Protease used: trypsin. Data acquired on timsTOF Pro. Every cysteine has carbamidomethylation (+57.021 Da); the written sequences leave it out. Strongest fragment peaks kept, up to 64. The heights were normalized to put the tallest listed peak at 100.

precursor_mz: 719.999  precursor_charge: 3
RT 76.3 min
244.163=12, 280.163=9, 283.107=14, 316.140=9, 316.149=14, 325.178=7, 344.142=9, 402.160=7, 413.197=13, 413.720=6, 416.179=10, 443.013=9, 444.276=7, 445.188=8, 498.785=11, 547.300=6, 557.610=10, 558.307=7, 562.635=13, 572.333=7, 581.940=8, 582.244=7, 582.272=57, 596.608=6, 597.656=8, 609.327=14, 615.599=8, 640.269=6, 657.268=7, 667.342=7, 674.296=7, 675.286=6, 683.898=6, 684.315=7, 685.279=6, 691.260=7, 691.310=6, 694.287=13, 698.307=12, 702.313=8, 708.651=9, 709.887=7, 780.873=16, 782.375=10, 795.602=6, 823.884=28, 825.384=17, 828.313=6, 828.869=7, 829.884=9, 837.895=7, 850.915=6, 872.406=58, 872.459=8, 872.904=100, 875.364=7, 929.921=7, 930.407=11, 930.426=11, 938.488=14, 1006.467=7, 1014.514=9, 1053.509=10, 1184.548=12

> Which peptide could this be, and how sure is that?
#1 ADLDPSLDFMDSLEHDIPK 99%

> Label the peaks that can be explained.
872.904	y15^2 iso1
872.406	y15^2
823.884	y14^2
609.327	y5
316.149	internal SLD
938.488	y8
413.197	internal LDPS
244.163	y2
1184.548	y10
930.426	y16^2 iso1
1053.509	y9
344.142	internal DLD
445.188	internal DSLE
929.921	y16^2